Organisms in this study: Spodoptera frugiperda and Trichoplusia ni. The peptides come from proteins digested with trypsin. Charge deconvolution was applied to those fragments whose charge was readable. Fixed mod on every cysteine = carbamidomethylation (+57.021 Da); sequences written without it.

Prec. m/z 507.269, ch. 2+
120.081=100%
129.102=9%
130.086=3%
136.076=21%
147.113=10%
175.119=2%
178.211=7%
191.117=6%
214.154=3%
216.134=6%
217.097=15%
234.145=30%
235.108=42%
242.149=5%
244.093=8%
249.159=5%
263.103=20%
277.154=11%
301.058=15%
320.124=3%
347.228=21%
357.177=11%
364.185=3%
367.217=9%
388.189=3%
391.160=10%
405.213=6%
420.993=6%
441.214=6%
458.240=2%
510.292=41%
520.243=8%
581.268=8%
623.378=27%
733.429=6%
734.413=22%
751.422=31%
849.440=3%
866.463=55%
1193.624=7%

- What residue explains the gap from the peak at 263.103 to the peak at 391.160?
  With a residue mass of 128.059, glutamine (Q) matches the gap of 128.057.

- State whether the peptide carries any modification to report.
  Modifications to report: none.

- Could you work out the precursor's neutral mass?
  Applying (m/z − 1.00728) × 2 yields 1012.523 Da.

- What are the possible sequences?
  FDQIYLSK
Confidence: 99%

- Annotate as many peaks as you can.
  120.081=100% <imm. F>
129.102=9% <y1-H2O>
130.086=3% <y1-NH3>
136.076=21% <imm. Y>
147.113=10% <y1>
175.119=2% <n/a>
178.211=7% <n/a>
191.117=6% <n/a>
214.154=3% <internal-QI-CO>
216.134=6% <y2-H2O>
217.097=15% <n/a>
234.145=30% <y2>
235.108=42% <a2>
242.149=5% <internal-QI>
244.093=8% <internal-DQ>
249.159=5% <internal-IY-CO>
263.103=20% <b2>
277.154=11% <internal-IY>
301.058=15% <n/a>
320.124=3% <n/a>
347.228=21% <y3>
357.177=11% <internal-DQI>
364.185=3% <internal-YLS>
367.217=9% <y6-H2O 2+>
388.189=3% <n/a>
391.160=10% <b3>
405.213=6% <internal-QIY>
420.993=6% <n/a>
441.214=6% <n/a>
458.240=2% <n/a>
510.292=41% <y4>
520.243=8% <internal-DQIY>
581.268=8% <n/a>
623.378=27% <y5>
733.429=6% <y6-H2O>
734.413=22% <y6-NH3>
751.422=31% <n/a>
849.440=3% <y7-NH3>
866.463=55% <y7>
1193.624=7% <n/a>

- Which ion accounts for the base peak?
  The peak at m/z 120.081 is imm. F: the immonium ion of phenylalanine.

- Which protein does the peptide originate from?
  DNA-directed RNA polymerase subunit beta (LOC118273727, A0A2H1WJP6, Spodoptera frugiperda), residues 88 to 95 (not unique: other genes encoding it, 1).